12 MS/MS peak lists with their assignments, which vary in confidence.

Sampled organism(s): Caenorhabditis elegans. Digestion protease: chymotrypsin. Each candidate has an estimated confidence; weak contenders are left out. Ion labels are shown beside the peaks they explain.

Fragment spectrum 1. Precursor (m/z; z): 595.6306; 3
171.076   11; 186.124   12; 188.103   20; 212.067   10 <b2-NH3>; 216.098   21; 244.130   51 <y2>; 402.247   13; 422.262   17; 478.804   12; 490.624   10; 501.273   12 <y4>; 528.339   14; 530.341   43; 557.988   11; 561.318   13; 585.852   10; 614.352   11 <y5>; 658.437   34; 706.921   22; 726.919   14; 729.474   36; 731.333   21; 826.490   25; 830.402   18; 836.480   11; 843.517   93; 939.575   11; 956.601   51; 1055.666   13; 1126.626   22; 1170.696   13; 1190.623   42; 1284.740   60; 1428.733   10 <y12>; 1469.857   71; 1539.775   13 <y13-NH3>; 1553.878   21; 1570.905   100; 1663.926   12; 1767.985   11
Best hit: NNQENEGEKKLEKPQ (90%)
PTMs: none | Precursor error: -0.0 ppm | Organism: Caenorhabditis elegans | Neutral mass: 1783.870 Da | Stretches of unproven order: N1-Q3, E4-K10, E12-K13, P14-Q15

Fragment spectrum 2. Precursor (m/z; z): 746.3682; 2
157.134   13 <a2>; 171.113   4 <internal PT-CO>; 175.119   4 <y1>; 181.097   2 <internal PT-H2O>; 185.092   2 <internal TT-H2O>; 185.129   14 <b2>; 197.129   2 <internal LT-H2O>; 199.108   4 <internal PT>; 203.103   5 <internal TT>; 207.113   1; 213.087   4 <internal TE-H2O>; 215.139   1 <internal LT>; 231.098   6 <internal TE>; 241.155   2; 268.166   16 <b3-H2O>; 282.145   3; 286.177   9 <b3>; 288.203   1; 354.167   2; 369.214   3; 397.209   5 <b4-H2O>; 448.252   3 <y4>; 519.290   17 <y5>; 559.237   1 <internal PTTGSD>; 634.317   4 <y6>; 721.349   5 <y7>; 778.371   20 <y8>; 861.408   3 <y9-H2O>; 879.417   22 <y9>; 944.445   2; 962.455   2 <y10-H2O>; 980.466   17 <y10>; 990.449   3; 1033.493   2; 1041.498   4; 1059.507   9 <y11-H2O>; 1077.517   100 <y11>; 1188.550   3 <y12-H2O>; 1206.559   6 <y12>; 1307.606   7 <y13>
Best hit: ALTEPTTGSDASSVR (99%)
PTMs: none | Precursor error: +0.4 ppm | Organism: Caenorhabditis elegans | Neutral mass: 1490.722 Da | Stretches of unproven order: A1-L2, S12-V14

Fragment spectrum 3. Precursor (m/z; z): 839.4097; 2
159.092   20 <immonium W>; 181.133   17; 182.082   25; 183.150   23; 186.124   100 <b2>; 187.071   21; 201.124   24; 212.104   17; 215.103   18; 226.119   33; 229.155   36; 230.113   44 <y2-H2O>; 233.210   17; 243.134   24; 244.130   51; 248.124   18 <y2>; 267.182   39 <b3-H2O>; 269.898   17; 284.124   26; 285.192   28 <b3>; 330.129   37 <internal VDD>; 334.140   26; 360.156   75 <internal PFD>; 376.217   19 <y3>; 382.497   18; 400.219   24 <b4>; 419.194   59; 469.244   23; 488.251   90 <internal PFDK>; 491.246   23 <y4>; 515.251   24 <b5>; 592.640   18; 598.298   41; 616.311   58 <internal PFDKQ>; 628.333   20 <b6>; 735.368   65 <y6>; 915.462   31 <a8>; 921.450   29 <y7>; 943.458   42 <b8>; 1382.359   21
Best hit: GKVDDIEWPFDKQT (99%)
PTMs: none | Precursor error: +0.1 ppm | Organism: Caenorhabditis elegans | Neutral mass: 1676.805 Da | Stretches of unproven order: G1-K2, P9-F10, Q13-T14

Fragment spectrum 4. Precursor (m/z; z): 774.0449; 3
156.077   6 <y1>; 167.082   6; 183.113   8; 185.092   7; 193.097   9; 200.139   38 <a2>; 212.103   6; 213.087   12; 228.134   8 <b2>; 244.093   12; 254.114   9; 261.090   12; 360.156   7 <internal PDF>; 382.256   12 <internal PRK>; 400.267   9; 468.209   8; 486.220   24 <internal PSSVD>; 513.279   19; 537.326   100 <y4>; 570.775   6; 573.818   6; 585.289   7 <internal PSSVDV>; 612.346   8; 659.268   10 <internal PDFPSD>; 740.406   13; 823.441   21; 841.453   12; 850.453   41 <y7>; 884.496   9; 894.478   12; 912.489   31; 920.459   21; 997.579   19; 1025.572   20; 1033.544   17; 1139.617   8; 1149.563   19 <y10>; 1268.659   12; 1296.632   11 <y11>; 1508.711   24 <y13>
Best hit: NLPSSVDVPDFPSDPTDPRKH (90%)
PTMs: none | Precursor error: -0.1 ppm | Organism: Caenorhabditis elegans | Neutral mass: 2319.113 Da | Stretches of unproven order: N1-L2, P3-V8, P9-D10, P12-D14, P15-D17, P18-K20

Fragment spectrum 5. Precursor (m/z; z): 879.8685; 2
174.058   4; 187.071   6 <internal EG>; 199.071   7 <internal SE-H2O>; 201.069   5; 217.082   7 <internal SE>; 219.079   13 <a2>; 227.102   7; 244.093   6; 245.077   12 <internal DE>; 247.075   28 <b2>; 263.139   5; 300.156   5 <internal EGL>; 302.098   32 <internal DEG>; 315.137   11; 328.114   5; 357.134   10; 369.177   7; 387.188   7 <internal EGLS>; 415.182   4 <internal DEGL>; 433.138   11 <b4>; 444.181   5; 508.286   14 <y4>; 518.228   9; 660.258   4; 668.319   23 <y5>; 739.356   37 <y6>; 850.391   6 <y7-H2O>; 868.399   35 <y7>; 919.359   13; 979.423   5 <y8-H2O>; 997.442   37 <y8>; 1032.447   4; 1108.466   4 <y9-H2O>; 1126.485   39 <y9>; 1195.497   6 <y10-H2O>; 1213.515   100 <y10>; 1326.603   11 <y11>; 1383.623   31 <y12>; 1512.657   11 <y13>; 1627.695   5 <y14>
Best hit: MDEGLSEEEAC(cam)GRIY (99%)
PTMs: carbamidomethylation on C11 | Precursor error: -0.7 ppm | Organism: Caenorhabditis elegans | Neutral mass: 1757.722 Da | Stretches of unproven order: G12-Y15

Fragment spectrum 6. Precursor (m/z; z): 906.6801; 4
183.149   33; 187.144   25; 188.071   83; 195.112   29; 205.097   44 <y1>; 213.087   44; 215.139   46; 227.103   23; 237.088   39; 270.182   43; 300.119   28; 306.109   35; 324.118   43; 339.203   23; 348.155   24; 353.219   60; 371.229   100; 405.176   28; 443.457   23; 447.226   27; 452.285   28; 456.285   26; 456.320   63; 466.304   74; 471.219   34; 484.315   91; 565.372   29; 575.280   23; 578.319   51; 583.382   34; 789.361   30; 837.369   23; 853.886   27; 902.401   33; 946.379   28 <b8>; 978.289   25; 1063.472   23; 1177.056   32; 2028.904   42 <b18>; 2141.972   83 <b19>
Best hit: NEMRGNEDAKKTSDEPPEIPLPSGTQPTPDSVW picked at isotope +1 (55%)
Neutral mass: 3622.691 Da (M+1 peak)

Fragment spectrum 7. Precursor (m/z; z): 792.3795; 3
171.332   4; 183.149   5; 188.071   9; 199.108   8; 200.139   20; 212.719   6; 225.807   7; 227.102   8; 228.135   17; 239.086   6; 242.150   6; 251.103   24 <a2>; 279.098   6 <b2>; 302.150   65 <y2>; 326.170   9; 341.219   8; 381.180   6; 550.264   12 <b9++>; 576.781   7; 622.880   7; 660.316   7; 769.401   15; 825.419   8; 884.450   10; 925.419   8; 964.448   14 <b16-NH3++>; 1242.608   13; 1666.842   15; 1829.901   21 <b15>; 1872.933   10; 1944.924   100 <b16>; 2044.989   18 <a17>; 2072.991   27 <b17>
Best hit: DYEHGLVREIRFAENDQPW picked at isotope +1 (90%)
PTMs: none | Organism: Caenorhabditis elegans | Neutral mass: 2374.117 Da (M+1 peak) | Stretches of unproven order: D1-Y2, E3-E9, I10-N15, P18-W19

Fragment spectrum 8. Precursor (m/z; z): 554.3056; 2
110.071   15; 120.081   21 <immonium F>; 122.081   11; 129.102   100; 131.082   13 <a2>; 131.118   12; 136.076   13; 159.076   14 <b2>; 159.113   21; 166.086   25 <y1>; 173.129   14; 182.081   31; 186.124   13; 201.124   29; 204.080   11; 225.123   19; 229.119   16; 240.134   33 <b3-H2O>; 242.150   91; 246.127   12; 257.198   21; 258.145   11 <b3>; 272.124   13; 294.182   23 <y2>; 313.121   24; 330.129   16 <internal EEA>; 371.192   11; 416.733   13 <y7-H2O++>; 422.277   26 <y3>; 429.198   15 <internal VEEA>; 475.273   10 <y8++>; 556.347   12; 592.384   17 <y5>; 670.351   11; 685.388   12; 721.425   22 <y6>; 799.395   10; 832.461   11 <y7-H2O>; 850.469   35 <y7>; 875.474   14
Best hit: ASVEEAVKKF (99%)
PTMs: none | Precursor error: -0.5 ppm | Organism: Caenorhabditis elegans | Neutral mass: 1106.597 Da | Stretches of unproven order: A1-S2, A6-V7

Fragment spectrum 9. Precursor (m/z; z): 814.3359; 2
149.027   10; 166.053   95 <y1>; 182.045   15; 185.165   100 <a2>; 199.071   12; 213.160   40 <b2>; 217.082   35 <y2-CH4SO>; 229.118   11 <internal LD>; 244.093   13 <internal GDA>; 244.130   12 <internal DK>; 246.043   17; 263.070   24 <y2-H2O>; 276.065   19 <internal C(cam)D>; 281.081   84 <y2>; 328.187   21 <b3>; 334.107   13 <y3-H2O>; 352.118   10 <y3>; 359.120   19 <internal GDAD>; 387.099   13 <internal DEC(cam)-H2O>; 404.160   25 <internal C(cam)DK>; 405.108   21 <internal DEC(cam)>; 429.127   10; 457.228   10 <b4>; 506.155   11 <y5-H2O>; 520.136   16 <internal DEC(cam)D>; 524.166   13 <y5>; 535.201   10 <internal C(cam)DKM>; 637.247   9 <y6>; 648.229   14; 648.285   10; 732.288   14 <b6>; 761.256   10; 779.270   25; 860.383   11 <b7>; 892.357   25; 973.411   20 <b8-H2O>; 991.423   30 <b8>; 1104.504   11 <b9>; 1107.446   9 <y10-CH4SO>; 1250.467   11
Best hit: VLDEC(cam)DKMIGDADM(ox) (99%)
PTMs: carbamidomethylation on C5 and oxidation on M14 | Precursor error: -0.2 ppm | Organism: Caenorhabditis elegans | Neutral mass: 1626.657 Da | Stretches of unproven order: V1-L2, C5-D6, G10-D11

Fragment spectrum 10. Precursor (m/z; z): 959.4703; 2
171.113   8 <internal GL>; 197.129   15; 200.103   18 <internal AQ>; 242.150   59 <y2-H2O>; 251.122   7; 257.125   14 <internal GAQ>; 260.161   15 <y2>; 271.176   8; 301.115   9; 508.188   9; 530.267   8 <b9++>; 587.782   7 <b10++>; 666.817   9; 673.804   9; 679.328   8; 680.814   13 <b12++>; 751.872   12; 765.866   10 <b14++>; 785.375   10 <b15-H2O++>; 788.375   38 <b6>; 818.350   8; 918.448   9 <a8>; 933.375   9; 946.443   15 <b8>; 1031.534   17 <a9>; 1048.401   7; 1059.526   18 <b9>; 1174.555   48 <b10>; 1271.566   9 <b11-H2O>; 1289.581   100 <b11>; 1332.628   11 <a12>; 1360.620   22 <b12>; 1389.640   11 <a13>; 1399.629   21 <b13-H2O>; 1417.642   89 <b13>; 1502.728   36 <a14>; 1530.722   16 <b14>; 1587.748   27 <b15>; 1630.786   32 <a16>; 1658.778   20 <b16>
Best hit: KIDRC(cam)DSALDDAGLGAQL (99%)
PTMs: carbamidomethylation on C5 | Precursor error: -0.1 ppm | Organism: Caenorhabditis elegans | Neutral mass: 1916.926 Da | Stretches of unproven order: K1-D6, S7-A8, Q17-L18

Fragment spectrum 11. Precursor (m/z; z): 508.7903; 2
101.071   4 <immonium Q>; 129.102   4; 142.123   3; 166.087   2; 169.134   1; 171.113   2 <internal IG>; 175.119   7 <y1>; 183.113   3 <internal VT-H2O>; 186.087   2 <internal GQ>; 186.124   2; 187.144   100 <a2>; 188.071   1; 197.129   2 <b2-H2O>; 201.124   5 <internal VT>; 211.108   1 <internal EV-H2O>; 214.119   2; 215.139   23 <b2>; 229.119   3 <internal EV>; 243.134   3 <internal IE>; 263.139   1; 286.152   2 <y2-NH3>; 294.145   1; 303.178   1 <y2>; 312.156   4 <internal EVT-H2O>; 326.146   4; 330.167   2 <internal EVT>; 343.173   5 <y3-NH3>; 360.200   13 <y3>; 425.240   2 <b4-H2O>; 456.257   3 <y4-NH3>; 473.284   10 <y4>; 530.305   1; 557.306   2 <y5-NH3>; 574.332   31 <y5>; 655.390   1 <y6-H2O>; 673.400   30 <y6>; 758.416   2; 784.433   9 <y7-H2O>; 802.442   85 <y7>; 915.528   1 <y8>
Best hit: TIEVTIGQR (99%)
PTMs: none | Precursor error: -0.2 ppm | Organism: Caenorhabditis elegans | Neutral mass: 1015.566 Da | Stretches of unproven order: none

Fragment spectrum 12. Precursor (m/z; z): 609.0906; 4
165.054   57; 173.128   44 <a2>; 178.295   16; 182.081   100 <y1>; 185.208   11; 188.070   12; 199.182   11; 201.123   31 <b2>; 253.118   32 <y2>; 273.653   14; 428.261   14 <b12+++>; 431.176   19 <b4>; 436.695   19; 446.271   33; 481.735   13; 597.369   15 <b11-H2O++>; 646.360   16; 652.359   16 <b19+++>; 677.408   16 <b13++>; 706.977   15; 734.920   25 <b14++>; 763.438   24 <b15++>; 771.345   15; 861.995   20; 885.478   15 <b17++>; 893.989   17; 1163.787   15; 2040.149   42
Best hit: SLDDIKKVIKAAADGPM(ox)KGILAY (90%)
PTMs: oxidation on M17 | Precursor error: -0.7 ppm | Neutral mass: 2432.333 Da | Stretches of unproven order: S1-L2, I5-A12, P16-M17, K18-G19